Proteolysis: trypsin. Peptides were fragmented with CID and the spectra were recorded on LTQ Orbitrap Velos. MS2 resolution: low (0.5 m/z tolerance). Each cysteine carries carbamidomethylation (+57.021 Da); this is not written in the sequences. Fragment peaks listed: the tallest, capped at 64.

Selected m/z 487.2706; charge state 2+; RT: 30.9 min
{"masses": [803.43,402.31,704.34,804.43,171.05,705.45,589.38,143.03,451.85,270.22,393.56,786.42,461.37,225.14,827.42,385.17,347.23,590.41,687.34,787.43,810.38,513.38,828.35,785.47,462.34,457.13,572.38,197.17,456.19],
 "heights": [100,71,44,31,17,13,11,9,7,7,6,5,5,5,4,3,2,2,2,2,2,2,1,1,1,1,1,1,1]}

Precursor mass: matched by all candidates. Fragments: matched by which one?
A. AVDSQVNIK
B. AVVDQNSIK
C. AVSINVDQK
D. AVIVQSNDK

(B)

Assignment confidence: 99%
Interpreted peaks:
mz,ion
143.03,a2
171.05,b2
270.22,b3
347.23,y3
385.17,b4
402.31,y7++
451.85,y8++
461.37,y4
462.34,y4 iso1
589.38,y5
590.41,y5 iso1
687.34,y6-NH3
704.34,y6
705.45,y6 iso1
785.47,y7-H2O
786.42,y7-NH3
787.43,y7-NH3 iso1
803.43,y7
804.43,y7 iso1
810.38,b8-NH3
827.42,b8
828.35,b8 iso1